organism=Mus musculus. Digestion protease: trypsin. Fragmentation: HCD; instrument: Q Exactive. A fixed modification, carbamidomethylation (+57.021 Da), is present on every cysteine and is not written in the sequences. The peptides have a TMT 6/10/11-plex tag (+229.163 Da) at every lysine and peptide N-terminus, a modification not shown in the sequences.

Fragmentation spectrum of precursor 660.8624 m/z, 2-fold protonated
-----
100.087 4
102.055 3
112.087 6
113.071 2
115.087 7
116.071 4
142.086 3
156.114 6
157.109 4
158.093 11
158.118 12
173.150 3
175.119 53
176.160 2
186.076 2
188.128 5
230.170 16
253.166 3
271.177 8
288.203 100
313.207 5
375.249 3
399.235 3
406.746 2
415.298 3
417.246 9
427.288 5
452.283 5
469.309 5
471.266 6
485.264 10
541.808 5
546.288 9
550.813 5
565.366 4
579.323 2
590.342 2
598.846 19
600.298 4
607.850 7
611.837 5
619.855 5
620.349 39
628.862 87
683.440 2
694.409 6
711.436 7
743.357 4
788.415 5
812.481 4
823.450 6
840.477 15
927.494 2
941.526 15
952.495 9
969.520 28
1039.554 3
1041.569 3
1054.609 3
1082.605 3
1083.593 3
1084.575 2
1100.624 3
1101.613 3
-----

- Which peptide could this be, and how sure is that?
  {"M[+15.9949]RIEEEIR": "99%"}

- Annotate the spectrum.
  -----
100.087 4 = unassigned
102.055 3 = Imm-E
112.087 6 = Imm-R-NH3
113.071 2 = unassigned
115.087 7 = unassigned
116.071 4 = unassigned
142.086 3 = unassigned
156.114 6 = unassigned
157.109 4 = y1-H2O
158.093 11 = y1-NH3
158.118 12 = unassigned
173.150 3 = unassigned
175.119 53 = y1
176.160 2 = unassigned
186.076 2 = unassigned
188.128 5 = unassigned
230.170 16 = tag ion
253.166 3 = unassigned
271.177 8 = y2-NH3
288.203 100 = y2
313.207 5 = unassigned
375.249 3 = unassigned
399.235 3 = y3-H2O
406.746 2 = unassigned
415.298 3 = unassigned
417.246 9 = y3
427.288 5 = unassigned
452.283 5 = unassigned
469.309 5 = b2-CH4SO
471.266 6 = unassigned
485.264 10 = unassigned
541.808 5 = unassigned
546.288 9 = y4
550.813 5 = unassigned
565.366 4 = unassigned
579.323 2 = unassigned
590.342 2 = unassigned
598.846 19 = unassigned
600.298 4 = unassigned
607.850 7 = unassigned
611.837 5 = unassigned
619.855 5 = unassigned
620.349 39 = unassigned
628.862 87 = parent-CH4SO++
683.440 2 = unassigned
694.409 6 = unassigned
711.436 7 = b4-CH4SO
743.357 4 = unassigned
788.415 5 = y6
812.481 4 = unassigned
823.450 6 = unassigned
840.477 15 = b5-CH4SO
927.494 2 = y7-NH3
941.526 15 = unassigned
952.495 9 = unassigned
969.520 28 = b6-CH4SO
1039.554 3 = unassigned
1041.569 3 = unassigned
1054.609 3 = unassigned
1082.605 3 = b7-CH4SO
1083.593 3 = unassigned
1084.575 2 = unassigned
1100.624 3 = unassigned
1101.613 3 = unassigned
-----

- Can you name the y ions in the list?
  y1, y2, y3, y4 and y6.

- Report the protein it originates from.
  Plectin (Plec, Q9QXS1), residues 1593 to 1600.

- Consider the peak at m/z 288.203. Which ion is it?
  The peak at m/z 288.203 is y2: the last 2 residues (IR), charge 1+.

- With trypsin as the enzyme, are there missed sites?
  The chain stayed uncut after R2, which makes 1.